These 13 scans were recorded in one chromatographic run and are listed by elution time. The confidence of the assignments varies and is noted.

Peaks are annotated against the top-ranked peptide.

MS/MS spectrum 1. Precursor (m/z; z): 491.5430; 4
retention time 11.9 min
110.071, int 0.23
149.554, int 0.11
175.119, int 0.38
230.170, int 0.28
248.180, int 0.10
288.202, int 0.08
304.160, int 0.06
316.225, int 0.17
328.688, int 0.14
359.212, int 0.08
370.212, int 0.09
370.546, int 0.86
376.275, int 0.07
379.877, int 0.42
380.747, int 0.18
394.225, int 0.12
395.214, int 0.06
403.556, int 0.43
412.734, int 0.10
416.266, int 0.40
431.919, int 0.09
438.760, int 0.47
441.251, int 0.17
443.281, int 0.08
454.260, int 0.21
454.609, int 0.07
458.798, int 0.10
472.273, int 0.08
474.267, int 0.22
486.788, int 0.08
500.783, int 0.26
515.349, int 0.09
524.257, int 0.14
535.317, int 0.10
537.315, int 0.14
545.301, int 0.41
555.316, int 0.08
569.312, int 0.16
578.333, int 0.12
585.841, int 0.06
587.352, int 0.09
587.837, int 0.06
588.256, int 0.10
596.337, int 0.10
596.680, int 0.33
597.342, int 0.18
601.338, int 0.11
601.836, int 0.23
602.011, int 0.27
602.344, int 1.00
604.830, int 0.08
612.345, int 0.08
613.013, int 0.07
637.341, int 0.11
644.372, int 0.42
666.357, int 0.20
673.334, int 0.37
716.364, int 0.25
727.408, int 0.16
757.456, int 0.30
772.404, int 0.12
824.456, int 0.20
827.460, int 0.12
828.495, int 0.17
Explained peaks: 175.12 (y1) | 316.23 (y3^2+) | 380.75 (y4^2+) | 416.27 (y6^3+) | 454.61 (y7^3+) | 535.32 (y9^3+) | 359.21 (b1) | 601.34 (b3) | 716.36 (b4) | 537.32 (b5^2+) | 601.84 (b6^2+) | 666.36 (b7^2+) | 596.68 (b9^3+) | 515.35 (y2-17) | 486.79 (p-18^4+) | 230.17 (whole tag) | 602.34 (b6^2+ M+1)
Interpretation: (tmt)-ELEDK(tmt)EEVK(tmt)R isolated at M+1
Estimated probability: 98%
Also possible: none close
Chemical formula: C77[13C]12H151N18[15N]3O27
Calculated monoisotopic mass: 1961.1402 Da
Protein's organism: Chaetomium thermophilum

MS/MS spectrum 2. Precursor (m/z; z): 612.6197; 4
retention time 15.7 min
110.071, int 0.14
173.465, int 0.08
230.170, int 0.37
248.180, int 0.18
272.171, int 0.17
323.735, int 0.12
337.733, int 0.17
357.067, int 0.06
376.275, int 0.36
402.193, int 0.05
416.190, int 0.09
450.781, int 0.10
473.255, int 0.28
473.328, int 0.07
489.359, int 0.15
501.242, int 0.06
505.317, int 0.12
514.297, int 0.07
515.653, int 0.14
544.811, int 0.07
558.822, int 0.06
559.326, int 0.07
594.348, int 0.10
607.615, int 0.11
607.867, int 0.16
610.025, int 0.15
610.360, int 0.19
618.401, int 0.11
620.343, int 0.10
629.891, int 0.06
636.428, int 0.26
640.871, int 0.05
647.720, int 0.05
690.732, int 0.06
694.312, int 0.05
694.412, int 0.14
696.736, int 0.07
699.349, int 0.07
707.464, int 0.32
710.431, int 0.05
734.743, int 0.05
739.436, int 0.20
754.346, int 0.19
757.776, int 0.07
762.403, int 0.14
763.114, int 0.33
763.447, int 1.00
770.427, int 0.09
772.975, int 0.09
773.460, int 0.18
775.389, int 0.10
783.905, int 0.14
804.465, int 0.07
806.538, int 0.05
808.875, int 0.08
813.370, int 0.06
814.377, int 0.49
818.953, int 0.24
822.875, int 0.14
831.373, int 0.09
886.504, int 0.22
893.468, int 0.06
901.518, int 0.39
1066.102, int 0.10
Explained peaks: 376.28 (y1) | 505.32 (y2) | 618.40 (y3) | 804.47 (y5) | 901.52 (y6) | 629.89 (y7^2+) | 773.46 (y10^2+) | 886.50 (y12^2+) | 710.43 (y13^3+) | 337.73 (b2^2+) | 450.78 (b4^2+) | 544.81 (b6^2+) | 594.35 (b7^2+) | 772.98 (b8^2+) | 515.65 (b8^3+) | 610.03 (b11^3+) | 647.72 (b12^3+) | 690.73 (b13^3+) | 607.62 (p-18^4+) | 607.87 (p-17^4+) | 230.17 (whole tag) | 610.36 (b11^3+ M+1)
Interpretation: (tmt)-SK(tmt)PEGMVK(tmt)PGEIEK(tmt) isolated at M+2
Estimated probability: 99%
Also possible: none close
Chemical formula: C98[13C]16H193N21[15N]4O30S
Calculated monoisotopic mass: 2444.4484 Da
Protein's organism: Chaetomium thermophilum

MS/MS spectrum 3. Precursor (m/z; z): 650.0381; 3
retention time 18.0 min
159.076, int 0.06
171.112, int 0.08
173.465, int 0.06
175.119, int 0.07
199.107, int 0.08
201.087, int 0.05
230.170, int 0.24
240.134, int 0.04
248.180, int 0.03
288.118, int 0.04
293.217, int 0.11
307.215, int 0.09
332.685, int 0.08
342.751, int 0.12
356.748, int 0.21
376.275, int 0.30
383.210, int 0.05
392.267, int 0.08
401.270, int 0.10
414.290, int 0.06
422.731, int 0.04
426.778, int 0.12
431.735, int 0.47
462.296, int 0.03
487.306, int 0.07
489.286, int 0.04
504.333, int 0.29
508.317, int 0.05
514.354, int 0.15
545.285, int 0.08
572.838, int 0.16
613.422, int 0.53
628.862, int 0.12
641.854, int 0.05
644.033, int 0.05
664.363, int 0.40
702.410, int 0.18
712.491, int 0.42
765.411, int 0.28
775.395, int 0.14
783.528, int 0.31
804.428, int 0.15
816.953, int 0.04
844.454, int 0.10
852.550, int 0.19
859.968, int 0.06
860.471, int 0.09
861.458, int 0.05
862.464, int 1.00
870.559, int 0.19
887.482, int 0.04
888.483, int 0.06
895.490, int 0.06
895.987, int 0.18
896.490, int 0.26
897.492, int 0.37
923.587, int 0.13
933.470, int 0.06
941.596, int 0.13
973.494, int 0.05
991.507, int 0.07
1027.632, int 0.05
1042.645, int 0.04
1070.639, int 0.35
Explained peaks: 175.12 (y1) | 545.29 (y4) | 508.32 (y6^2+) | 572.84 (y7^2+) | 489.29 (b3) | 804.43 (b6) | 933.47 (b7) | 702.41 (b9^2+) | 644.03 (p-18^3+) | 230.17 (whole tag)
Interpretation: (tmt)-SATLSDEIK(tmt)PIC(cam)R
Estimated probability: 35%
Also possible: none close

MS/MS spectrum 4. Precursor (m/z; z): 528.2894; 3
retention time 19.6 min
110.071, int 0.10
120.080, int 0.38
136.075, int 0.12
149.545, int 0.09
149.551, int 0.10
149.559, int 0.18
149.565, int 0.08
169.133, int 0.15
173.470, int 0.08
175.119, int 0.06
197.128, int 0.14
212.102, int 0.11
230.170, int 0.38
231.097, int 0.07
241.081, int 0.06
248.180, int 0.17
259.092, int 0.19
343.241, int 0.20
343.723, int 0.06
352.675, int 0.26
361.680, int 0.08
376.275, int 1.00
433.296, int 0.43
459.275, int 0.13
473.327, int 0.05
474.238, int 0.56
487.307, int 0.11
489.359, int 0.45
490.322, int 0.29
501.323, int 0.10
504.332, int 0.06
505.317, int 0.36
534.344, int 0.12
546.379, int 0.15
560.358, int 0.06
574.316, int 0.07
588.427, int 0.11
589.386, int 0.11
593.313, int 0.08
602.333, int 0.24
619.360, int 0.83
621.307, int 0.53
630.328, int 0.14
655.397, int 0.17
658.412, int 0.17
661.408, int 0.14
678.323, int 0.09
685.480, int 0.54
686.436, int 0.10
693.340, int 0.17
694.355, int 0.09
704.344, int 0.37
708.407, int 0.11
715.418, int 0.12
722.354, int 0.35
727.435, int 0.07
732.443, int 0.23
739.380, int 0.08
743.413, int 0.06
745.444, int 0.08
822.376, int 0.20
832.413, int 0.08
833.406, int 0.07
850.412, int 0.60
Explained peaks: 376.28 (y1) | 505.32 (y2) | 619.36 (y3) | 732.44 (y4) | 474.24 (b2) | 621.31 (b3) | 722.35 (b4) | 850.41 (b5) | 487.31 (y2-18) | 602.33 (y3-17) | 715.42 (y4-17) | 704.34 (b4-18) | 593.31 (a3) | 694.36 (a4) | 120.08 (immonium F) | 230.17 (whole tag)
Interpretation: (tmt)-EDFTQLNEK(tmt) isolated at M+1
Estimated probability: 99%
Also possible: none close
Chemical formula: C64[13C]8H114N14[15N]2O23
Calculated monoisotopic mass: 1580.8452 Da
Protein's organism: Chaetomium thermophilum

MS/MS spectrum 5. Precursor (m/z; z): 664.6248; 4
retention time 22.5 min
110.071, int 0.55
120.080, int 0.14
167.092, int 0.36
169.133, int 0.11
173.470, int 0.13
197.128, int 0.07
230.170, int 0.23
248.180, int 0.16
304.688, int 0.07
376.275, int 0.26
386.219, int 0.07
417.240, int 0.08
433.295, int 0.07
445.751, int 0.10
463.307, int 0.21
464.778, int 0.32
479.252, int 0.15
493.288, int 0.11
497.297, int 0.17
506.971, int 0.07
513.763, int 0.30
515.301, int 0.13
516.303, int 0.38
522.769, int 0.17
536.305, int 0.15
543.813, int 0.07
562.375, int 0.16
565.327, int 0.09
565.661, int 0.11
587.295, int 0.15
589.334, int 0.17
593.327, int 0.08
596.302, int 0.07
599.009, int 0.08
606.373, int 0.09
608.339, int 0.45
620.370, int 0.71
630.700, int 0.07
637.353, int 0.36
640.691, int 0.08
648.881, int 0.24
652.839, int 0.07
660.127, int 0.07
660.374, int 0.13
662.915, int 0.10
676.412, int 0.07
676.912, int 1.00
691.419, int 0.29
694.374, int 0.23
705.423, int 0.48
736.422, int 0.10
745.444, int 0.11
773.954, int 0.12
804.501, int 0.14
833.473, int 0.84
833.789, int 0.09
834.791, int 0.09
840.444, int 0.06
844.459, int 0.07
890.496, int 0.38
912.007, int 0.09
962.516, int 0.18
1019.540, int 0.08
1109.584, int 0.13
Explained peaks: 376.28 (y1) | 536.31 (y2) | 637.35 (y3) | 736.42 (y4) | 833.47 (y5) | 417.24 (y5^2+) | 962.52 (y6) | 1109.58 (y7) | 464.78 (b4^2+) | 515.30 (b5^2+) | 620.37 (b7^2+) | 676.91 (b8^2+) | 773.95 (b9^2+) | 516.30 (b9^3+) | 565.33 (b10^3+) | 912.01 (b11^2+) | 608.34 (b11^3+) | 640.69 (b12^3+) | 660.13 (p-18^4+) | 169.13 (internal PV-28) | 197.13 (internal PV) | 110.07 (immonium H) | 120.08 (immonium F) | 230.17 (whole tag) | 565.66 (b10^3+ M+1) | 660.37 (p-18^4+ M+1)
Interpretation: (tmt)-EK(tmt)PDTPLLH(cam)FEPVTC(cam)K(tmt)
Estimated probability: 55%
Also possible: (tmt)-EK(tmt)PD(cam)TPLLHFEPVTC(cam)K(tmt) 5%; (tmt)-E(cam)K(tmt)PDTPLLHFEPVTC(cam)K(tmt) 5%
The fragments leave the site open.

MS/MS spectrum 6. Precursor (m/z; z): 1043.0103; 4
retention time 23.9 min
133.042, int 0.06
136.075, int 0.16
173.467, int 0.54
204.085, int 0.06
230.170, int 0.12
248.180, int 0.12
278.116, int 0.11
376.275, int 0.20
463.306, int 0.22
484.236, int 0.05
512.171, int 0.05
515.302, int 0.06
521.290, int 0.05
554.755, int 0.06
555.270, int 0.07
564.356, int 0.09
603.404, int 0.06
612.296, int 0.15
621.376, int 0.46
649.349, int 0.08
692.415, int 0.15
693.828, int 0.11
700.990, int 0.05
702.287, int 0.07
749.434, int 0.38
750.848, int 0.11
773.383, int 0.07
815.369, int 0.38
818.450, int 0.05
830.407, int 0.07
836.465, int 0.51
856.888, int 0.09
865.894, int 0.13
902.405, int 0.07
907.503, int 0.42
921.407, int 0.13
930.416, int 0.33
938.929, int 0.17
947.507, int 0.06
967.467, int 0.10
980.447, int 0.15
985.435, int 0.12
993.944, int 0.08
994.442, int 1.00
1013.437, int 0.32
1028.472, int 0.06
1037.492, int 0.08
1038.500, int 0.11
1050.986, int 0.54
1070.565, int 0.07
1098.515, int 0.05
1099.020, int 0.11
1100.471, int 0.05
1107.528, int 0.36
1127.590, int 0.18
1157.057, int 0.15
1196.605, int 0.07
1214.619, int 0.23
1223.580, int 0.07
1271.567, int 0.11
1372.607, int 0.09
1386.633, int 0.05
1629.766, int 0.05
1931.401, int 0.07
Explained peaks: 376.28 (y1) | 463.31 (y2) | 564.36 (y3) | 621.38 (y4) | 692.42 (y5) | 749.43 (y6) | 836.47 (y7) | 907.50 (y8) | 1070.57 (y9) | 1127.59 (y10) | 1214.62 (y11) | 515.30 (b3) | 773.38 (b5) | 830.41 (b6) | 967.47 (b7) | 484.24 (b7^2+) | 1038.50 (b8) | 555.27 (b9^2+) | 1223.58 (b10) | 612.30 (b10^2+) | 693.83 (b11^2+) | 750.85 (b12^2+) | 815.37 (b13^2+) | 865.89 (b14^2+) | 930.42 (b15^2+) | 994.44 (b16^2+) | 1050.99 (b17^2+) | 1107.53 (b18^2+) | 1157.06 (b19^2+) | 818.45 (y7-18) | 1196.61 (y11-18) | 856.89 (b14-18^2+) | 921.41 (b15-18^2+) | 985.44 (b16-18^2+) | 1098.52 (b18-18^2+) | 1099.02 (b18-17^2+) | 136.08 (immonium Y) | 230.17 (whole tag)
Interpretation: (tmt)-GLDEEGHAANYNETEQILVLNDNNASGYASGAGTSK(tmt) isolated at M+1
Estimated probability: 95%
Also possible: none close
Chemical formula: C170[13C]8H277N47[15N]2O66
Calculated monoisotopic mass: 4167.0034 Da
Protein's organism: Chaetomium thermophilum

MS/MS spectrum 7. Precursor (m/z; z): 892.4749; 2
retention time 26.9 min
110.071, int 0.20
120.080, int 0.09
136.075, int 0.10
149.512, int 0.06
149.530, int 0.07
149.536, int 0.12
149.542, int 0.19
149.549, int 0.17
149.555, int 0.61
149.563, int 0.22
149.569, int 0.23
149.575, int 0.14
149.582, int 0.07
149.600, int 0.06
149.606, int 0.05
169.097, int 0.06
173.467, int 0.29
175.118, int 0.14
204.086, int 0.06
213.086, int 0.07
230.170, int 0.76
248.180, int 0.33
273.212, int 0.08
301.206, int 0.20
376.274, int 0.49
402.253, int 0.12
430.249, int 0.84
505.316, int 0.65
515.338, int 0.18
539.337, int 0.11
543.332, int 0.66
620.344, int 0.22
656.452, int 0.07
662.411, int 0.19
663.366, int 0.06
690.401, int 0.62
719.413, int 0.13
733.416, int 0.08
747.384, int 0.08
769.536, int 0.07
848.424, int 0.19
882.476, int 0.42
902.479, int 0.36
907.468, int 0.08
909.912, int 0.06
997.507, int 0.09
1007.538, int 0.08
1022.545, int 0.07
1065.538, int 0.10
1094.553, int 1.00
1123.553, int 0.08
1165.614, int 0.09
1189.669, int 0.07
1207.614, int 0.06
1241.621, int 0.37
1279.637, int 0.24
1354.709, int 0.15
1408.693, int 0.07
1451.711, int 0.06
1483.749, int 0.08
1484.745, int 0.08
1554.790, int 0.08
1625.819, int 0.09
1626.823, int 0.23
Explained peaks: 376.27 (y1) | 505.32 (y2) | 620.34 (y3) | 719.41 (y4) | 882.48 (y5) | 997.51 (y6) | 1094.55 (y7) | 1241.62 (y8) | 1354.71 (y9) | 1483.75 (y10) | 301.21 (b1) | 430.25 (b2) | 543.33 (b3) | 690.40 (b4) | 902.48 (b6) | 1065.54 (b7) | 1279.64 (b9) | 273.21 (a1) | 402.25 (a2) | 515.34 (a3) | 213.09 (internal PD) | 120.08 (immonium F) | 136.08 (immonium Y) | 230.17 (whole tag) | 1484.75 (y10 M+1)
Interpretation: (tmt)-AEIFPDYVN(deam)EK(tmt)
Estimated probability: 99%
Also possible: none close
Chemical formula: C77[13C]8H128N14[15N]2O25
Calculated monoisotopic mass: 1782.9446 Da
Precursor mass error: -5.2 ppm
Protein's organism: Chaetomium thermophilum

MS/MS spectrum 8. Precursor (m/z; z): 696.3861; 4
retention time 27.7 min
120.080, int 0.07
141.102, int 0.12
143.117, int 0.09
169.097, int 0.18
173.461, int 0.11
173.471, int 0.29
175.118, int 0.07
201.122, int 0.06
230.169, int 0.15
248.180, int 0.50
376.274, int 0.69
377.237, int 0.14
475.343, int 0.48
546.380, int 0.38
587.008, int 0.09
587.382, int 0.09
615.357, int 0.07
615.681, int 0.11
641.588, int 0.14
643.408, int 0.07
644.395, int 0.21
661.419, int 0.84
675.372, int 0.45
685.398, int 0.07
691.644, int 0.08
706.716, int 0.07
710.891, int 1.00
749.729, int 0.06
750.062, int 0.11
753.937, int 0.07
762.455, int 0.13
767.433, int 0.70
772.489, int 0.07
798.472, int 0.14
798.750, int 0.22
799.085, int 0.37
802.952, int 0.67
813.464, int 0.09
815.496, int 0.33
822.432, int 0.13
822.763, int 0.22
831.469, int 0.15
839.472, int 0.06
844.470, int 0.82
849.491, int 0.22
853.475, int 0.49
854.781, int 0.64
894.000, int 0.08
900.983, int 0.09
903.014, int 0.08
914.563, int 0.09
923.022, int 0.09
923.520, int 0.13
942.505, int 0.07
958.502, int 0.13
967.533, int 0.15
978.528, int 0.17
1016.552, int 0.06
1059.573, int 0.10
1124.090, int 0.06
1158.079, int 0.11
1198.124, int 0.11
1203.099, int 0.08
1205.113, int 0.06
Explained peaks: 376.27 (y1) | 475.34 (y2) | 546.38 (y3) | 762.46 (y5) | 849.49 (y6) | 978.53 (y7) | 675.37 (b10^2+) | 710.89 (b11^2+) | 767.43 (b12^2+) | 802.95 (b13^2+) | 853.48 (b14^2+) | 903.01 (b15^2+) | 967.53 (b16^2+) | 831.47 (y6-18) | 844.47 (b14-18^2+) | 894.00 (b15-18^2+) | 201.12 (internal TV) | 120.08 (immonium F) | 230.17 (whole tag)
Interpretation: (tmt)-TFVRPIYAGN(deam)AIATVESTDAVK(tmt)
Estimated probability: 90%
Also possible: none close
Chemical formula: C120[13C]8H206N28[15N]2O38
Calculated monoisotopic mass: 2781.5318 Da
Precursor mass error: -5.9 ppm
Protein's organism: Chaetomium thermophilum

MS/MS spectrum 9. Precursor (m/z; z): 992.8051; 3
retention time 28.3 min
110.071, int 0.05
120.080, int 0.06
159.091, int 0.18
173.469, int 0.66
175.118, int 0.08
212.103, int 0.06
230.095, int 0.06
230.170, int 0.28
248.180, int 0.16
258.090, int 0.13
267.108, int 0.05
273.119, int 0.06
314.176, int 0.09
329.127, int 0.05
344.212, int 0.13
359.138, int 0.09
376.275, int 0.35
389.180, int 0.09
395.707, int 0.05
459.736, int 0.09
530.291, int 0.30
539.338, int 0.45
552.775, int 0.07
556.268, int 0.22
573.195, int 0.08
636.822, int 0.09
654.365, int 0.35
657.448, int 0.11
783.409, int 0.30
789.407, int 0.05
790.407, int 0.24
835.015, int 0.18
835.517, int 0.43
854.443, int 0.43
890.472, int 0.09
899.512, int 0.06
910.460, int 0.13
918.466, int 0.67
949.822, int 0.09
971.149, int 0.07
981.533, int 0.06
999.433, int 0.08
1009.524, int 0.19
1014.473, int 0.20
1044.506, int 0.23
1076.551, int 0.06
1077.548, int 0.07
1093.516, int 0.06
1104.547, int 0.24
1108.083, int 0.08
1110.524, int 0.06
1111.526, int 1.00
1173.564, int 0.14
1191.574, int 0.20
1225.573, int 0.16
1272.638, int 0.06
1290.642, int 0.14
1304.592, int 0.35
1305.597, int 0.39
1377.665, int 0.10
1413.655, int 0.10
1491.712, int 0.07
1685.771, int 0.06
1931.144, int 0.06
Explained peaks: 376.28 (y1) | 539.34 (y2) | 654.37 (y3) | 783.41 (y4) | 854.44 (y5) | 1014.47 (y6) | 1111.53 (y7) | 556.27 (y7^2+) | 1225.57 (y8) | 1413.66 (y10) | 1685.77 (y14) | 344.21 (b1) | 530.29 (b2) | 790.41 (b4) | 918.47 (b5) | 1104.55 (b6) | 1191.57 (b7) | 1290.64 (b8) | 1377.67 (b9) | 1491.71 (b11) | 1173.56 (b7-18) | 1272.64 (b8-18) | 890.47 (a5) | 1076.55 (a6) | 212.10 (internal NP) | 230.10 (internal PC(cam)-28) | 258.09 (internal PC(cam)) | 273.12 (internal SGGA) | 329.13 (internal PC(cam)A) | 389.18 (internal PYQ) | 573.20 (internal PC(cam)AED) | 159.09 (immonium W) | 230.17 (whole tag) | 1077.55 (a6 M+1)
Interpretation: (tmt)-NWPYQWSVSGGASTNPC(cam)AEDYK(tmt) isolated at M+1
Estimated probability: 99%
Also possible: none close
Chemical formula: C127[13C]8H193N31[15N]2O41S
Calculated monoisotopic mass: 2974.3962 Da
Protein's organism: Chaetomium thermophilum

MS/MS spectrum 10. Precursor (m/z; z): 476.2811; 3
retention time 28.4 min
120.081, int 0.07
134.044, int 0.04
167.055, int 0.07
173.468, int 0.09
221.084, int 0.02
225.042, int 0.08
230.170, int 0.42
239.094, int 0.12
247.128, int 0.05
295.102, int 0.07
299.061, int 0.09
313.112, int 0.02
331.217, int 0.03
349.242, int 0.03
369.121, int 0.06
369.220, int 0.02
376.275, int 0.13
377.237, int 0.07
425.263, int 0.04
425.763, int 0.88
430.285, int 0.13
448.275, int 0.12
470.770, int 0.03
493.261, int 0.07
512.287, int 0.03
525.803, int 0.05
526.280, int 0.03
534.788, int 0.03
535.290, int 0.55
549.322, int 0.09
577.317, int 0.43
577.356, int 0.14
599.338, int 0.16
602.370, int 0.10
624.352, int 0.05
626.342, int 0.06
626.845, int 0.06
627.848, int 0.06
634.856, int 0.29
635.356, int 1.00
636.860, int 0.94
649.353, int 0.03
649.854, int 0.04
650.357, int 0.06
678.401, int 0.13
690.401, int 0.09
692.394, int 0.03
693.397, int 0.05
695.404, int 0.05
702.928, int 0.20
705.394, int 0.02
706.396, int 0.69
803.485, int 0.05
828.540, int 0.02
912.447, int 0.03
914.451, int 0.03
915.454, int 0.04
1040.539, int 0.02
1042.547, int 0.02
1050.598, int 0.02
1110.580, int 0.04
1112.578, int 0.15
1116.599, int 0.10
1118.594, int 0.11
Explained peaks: 376.28 (y1) | 624.35 (y3) | 369.22 (y4^2+) | 425.76 (y5^2+) | 1050.60 (y7) | 525.80 (y7^2+) | 377.24 (b1) | 448.28 (b2) | 577.32 (b3) | 690.40 (b4) | 803.49 (b5) | 349.24 (a1) | 549.32 (a3) | 120.08 (immonium F) | 230.17 (whole tag)
Interpretation: (tmt)-FAELLPEK(tmt) + a sodium ion in place of a proton (+21.982 Da) (site open)
Estimated probability: 90%
Also possible: none close
Protein's organism: Chaetomium thermophilum

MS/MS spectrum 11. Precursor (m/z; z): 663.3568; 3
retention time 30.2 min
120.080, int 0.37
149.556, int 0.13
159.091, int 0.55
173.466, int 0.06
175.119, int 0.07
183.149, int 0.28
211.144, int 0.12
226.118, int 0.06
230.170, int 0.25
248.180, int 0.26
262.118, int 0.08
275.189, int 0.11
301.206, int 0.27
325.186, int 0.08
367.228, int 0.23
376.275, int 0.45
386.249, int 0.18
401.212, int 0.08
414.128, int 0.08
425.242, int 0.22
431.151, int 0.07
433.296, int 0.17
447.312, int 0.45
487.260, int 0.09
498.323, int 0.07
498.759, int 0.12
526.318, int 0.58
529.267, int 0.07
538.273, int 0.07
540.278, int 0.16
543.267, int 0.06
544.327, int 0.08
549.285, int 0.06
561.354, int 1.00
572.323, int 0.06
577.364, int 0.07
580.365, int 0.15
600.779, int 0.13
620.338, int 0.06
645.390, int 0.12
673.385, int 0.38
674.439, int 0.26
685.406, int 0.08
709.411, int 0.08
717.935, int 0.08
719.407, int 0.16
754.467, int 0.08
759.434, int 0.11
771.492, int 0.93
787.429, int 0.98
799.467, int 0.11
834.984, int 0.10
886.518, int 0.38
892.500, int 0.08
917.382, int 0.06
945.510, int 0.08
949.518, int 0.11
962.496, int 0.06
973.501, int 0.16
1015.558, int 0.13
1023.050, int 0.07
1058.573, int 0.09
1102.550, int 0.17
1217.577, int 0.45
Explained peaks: 376.28 (y1) | 447.31 (y2) | 561.35 (y3) | 674.44 (y4) | 771.49 (y5) | 386.25 (y5^2+) | 886.52 (y6) | 1015.56 (y7) | 301.21 (b1) | 526.32 (b3) | 673.39 (b4) | 787.43 (b5) | 973.50 (b6) | 1102.55 (b7) | 1217.58 (b8) | 544.33 (y3-17) | 754.47 (y5-17) | 498.32 (a3) | 645.39 (a4) | 759.43 (a5) | 945.51 (a6) | 183.15 (internal PL-28) | 211.14 (internal PL) | 226.12 (internal PQ) | 262.12 (internal FN) | 325.19 (internal PLN) | 120.08 (immonium F) | 159.09 (immonium W) | 230.17 (whole tag)
Interpretation: (tmt)-APQFNWEDPLNAK(tmt)
Estimated probability: 99%
Also possible: none close
Chemical formula: C86[13C]8H140N20[15N]2O25
Calculated monoisotopic mass: 1987.0569 Da
Precursor mass error: -4.2 ppm
Protein's organism: Chaetomium thermophilum

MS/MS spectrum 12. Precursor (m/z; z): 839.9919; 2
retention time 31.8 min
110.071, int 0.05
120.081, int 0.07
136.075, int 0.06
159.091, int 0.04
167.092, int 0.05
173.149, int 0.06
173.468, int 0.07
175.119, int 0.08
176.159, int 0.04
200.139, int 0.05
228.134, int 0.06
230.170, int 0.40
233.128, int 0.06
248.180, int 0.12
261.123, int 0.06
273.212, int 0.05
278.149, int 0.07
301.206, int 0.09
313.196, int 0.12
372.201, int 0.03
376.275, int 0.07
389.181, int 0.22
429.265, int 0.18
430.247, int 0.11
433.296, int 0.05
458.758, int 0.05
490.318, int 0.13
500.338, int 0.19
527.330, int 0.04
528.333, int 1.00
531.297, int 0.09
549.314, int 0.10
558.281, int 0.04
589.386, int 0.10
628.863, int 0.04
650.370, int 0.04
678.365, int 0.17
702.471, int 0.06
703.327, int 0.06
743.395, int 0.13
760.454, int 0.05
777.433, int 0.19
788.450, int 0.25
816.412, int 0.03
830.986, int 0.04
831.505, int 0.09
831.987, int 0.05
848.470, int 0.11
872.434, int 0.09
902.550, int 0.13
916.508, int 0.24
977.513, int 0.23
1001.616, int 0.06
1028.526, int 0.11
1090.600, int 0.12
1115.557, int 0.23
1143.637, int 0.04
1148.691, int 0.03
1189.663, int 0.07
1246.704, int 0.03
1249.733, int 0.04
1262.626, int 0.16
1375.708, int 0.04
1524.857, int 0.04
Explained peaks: none made
Interpretation: not identified

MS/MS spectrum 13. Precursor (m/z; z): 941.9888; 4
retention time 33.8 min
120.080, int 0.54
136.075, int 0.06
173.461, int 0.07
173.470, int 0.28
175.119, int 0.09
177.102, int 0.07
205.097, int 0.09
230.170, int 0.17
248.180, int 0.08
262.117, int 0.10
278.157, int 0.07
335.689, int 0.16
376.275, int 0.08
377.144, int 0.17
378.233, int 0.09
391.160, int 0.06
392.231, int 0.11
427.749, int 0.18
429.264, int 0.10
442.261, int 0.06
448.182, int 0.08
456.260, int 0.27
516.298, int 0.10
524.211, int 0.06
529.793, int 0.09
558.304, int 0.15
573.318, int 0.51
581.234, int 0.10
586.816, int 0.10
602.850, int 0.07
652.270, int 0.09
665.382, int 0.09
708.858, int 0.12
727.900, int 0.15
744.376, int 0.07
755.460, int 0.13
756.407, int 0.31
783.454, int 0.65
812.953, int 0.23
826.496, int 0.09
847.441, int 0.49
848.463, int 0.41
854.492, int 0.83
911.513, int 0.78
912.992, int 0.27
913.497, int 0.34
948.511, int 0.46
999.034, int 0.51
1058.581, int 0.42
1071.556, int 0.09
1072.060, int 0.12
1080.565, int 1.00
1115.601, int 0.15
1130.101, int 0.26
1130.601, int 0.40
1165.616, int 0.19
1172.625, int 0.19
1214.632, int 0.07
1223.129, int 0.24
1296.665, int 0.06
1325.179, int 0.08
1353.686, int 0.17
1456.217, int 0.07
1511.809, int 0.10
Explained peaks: 175.12 (y1) | 847.44 (y7) | 602.85 (y8^2+) | 727.90 (y10^2+) | 1511.81 (y11) | 756.41 (y11^2+) | 812.95 (y12^2+) | 848.46 (y13^2+) | 912.99 (y14^2+) | 948.51 (y15^2+) | 999.03 (y16^2+) | 1080.57 (y17^2+) | 1130.10 (y18^2+) | 1165.62 (y19^2+) | 1223.13 (y20^2+) | 1296.67 (y21^2+) | 1325.18 (y22^2+) | 1353.69 (y23^2+) | 429.26 (b2) | 516.30 (b3) | 573.32 (b4) | 783.45 (b6) | 854.49 (b7) | 911.51 (b8) | 1058.58 (b9) | 1115.60 (b10) | 1172.63 (b11) | 1071.56 (y17-18^2+) | 1072.06 (y17-17^2+) | 755.46 (a6) | 826.50 (a7) | 177.10 (internal GF-28) | 205.10 (internal GF) | 262.12 (internal NF) | 377.14 (internal GGFD) | 391.16 (internal GFDA) | 665.38 (internal GSYK(tmt)) | 120.08 (immonium F) | 136.08 (immonium Y) | 230.17 (whole tag) | 913.50 (y14^2+ M+1) | 1130.60 (y18^2+ M+1)
Interpretation: (tmt)-AQSGPLAGFGGFDAVYTAEAIGSYK(tmt)PSLNNFR isolated at M+1
Estimated probability: 99%
Also possible: none close
Chemical formula: C166[13C]8H261N41[15N]2O50
Calculated monoisotopic mass: 3762.9412 Da
Protein's organism: Chaetomium thermophilum

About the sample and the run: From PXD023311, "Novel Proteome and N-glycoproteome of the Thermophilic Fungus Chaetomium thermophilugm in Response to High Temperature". Organism: Thermochaetoides thermophila. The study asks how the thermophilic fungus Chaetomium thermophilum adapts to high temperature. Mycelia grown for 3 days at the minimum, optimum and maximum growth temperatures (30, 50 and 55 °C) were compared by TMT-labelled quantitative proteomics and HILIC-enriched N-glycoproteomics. Sample conditions: strain: CGMCC 3.17990; material: mycelium; medium: CCM medium; time: 3 days growth; temperature: 30, 50 and 55 °C mixed in one TMT set; fraction: 6. The digest was prepared with trypsin. Mass spectrometer Q Exactive Plus, fragmentation HCD.